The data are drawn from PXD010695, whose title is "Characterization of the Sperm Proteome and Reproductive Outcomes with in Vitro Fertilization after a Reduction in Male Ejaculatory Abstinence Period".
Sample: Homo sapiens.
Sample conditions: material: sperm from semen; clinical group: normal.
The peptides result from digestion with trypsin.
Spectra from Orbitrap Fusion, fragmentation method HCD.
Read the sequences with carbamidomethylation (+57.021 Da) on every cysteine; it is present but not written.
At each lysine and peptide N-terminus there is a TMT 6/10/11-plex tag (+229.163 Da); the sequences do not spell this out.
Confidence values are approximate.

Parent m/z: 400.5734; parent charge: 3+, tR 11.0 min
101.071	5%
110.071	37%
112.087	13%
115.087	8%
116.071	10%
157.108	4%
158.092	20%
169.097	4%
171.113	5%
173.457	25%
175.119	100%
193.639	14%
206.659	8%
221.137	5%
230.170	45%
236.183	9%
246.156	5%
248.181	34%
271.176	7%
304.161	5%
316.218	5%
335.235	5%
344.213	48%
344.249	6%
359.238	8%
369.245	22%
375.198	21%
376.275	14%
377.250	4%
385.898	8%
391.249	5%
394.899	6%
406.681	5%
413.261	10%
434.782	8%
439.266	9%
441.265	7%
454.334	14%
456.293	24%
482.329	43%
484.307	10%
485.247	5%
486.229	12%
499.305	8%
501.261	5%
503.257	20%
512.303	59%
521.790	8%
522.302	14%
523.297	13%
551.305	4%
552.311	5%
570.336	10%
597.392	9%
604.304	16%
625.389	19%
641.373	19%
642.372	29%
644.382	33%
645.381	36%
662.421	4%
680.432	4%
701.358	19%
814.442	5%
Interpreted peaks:
y1: 175.12
y2: 304.16
y3: 375.20
y4: 503.26
y5: 604.30
y6: 701.36
y7: 814.44
b1^2: 193.64
b5^2: 413.26
y1-H2O: 157.11
y1-NH3: 158.09
y4-H2O: 485.25
y4-NH3: 486.23
b2-NH3: 482.33
b4-NH3: 680.43
precursor-NH3^3: 394.90
imm(Q): 101.07
imm(R-NH3): 112.09
whole tag: 230.17
ID: RLPTQAER [firm]
PTMs: only the fixed ones
Formula: C48[13C]4H91N16[15N]O15
Precursor mass error: -0.1 ppm
Bond coverage: 7 of 7
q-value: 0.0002
Order not fixed by the main ion series: none